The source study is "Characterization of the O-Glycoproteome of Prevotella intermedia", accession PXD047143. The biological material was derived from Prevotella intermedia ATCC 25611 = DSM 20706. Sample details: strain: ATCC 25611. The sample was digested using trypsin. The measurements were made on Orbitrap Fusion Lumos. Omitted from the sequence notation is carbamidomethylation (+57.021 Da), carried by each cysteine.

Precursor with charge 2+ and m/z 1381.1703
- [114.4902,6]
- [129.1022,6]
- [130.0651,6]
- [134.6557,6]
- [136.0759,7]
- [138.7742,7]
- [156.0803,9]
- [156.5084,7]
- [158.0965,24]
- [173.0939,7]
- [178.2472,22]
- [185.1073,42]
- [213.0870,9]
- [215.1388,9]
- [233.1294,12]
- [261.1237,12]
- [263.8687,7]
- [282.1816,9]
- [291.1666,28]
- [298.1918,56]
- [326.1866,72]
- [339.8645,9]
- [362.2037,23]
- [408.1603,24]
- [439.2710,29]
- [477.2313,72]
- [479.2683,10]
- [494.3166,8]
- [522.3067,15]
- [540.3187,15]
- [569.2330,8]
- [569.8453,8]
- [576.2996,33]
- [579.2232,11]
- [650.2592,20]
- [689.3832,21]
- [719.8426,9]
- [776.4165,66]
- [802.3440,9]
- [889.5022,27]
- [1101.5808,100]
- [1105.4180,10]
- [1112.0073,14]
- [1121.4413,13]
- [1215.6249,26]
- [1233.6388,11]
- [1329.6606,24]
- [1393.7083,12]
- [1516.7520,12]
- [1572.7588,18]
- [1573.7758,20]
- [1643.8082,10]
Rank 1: [+26.0157]-WLLTPYM[+15.9949]GNAGWNNPDISLVDASGK
Estimated confidence: 85%
Other contenders: none of these, probability 15%
Mods: an acetaldehyde adduct on the N-terminus and oxidation on M7; Error: +1.6 ppm; Intensity explained: 75%; Bonds covered: 15 of 24; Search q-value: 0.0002
Peak annotations: 1101.5808 y11, 326.1866 b2, 477.2313 y5, 776.4165 y8, 298.1918 a2, 185.1073 a1, 576.2996 y6, 439.2710 b3, 291.1666 y3, 889.5022 y9, 1215.6249 y12, 1329.6606 y13, 408.1603 PYM[+15.9949] internal, 362.2037 y4, 689.3832 y7, 650.2592 PYM[+15.9949]GNA internal, 1572.7588 y15, 540.3187 b4, 522.3067 b4-18, 261.1237 PY internal, 233.1294 PY-28 internal, 579.2232 PYM[+15.9949]GN internal, 1643.8082 y16, 215.1388 LT internal, 213.0870 PD internal, 136.0759 immonium Y, 129.1022 y1-18